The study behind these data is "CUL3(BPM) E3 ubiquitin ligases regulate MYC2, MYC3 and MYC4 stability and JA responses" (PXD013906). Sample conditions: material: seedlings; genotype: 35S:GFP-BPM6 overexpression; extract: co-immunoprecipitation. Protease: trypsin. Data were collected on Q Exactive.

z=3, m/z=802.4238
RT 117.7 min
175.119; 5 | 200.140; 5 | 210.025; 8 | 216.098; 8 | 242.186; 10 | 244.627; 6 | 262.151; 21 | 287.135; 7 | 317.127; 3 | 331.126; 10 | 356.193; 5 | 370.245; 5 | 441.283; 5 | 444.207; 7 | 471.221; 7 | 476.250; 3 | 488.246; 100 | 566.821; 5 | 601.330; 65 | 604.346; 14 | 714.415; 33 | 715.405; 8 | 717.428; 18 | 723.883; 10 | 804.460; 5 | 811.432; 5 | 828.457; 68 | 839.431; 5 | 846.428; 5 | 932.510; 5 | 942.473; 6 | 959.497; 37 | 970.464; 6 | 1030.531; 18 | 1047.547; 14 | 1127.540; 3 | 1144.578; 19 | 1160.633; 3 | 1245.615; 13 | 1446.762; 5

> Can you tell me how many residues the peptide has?
The peptide has 21 residues.

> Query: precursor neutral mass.
It is 2404.250 Da, since (m/z − 1.00728) × 3 gives that value.

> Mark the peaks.
175.119 = y1 +R | 262.151 = y2 +S | 488.246 = y4 +PE | 244.627 = y4++ | 601.330 = y5 +L | 714.415 = y6 +I | 828.457 = y7 +N | 959.497 = y8 +M | 1030.531 = y9 +A | 1144.578 = y10 +N | 1245.615 = y11 +T | 242.186 = b2 +LK | 370.245 = b3 +Q | 441.283 = b4 +A | 604.346 = b5 +Y | 717.428 = b6 +L | 804.460 = b7 +S | 1047.547 = b9 +QD | 1160.633 = b10 +L | 1446.762 = b13 +TNA | 723.883 = b13++ | 846.428 = b15++ +MN | 471.221 = y4-NH3 | 811.432 = y7-NH3 | 942.473 = y8-NH3 | 216.098 = int. SQ | 287.135 = int. TNA | 317.127 = int. NAM | 331.126 = int. SQD | 444.207 = int. LSQD | 476.250 = int. QAYL

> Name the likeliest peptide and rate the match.
LKQAYLSQDLTNAMNILPESR, probability 0.99

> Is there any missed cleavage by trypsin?
The peptide has 1, after K2.

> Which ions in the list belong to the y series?
y1, y2, y4, y5, y6, y7, y8, y9, y10 and y11.

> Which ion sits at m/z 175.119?
Assignment for m/z 175.119: y1, i.e. the last residue (R), charge 1+.

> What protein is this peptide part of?
Photosynthetic NDH subunit of lumenal location 2, chloroplastic (PNSL2, Q9XI73), residues 121 to 141; the same sequence is also encoded elsewhere (other genes: 1).